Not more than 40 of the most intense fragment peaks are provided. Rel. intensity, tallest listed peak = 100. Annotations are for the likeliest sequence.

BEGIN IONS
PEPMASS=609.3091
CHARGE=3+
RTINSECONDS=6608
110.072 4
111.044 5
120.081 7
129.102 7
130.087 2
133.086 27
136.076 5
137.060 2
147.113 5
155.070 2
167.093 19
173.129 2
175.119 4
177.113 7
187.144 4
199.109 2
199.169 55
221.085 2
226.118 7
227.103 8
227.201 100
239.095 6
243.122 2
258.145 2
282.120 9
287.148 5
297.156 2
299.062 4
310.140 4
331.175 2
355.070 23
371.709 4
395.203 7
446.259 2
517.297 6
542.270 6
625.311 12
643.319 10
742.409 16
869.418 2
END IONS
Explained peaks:
mz,ion
167.093,a1
742.409,y7
625.311,b5-18
643.319,b5
282.120,b2
120.081,F immonium
129.102,y1-18
395.203,b3
542.270,b4
517.297,y5
147.113,y1
371.709,y7^2+
110.072,H immonium
297.156,int PQA
258.145,y2-18
130.087,y1-17
446.259,y4
869.418,b7
Plausible peptides:
#1 H(+57.02)SIFTPETNPQAGLEK (confidence 0.40)
#2 (+57.02)-HSIFTPETNPQAGLEK (confidence 0.35)

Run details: Sample source (organism): Canis lupus familiaris. Experimental condition: material: serum; extract: SCX elution 100 mM NH4HCO3. Peptides were produced with trypsin as the protease. Note that the instrument was Q Exactive.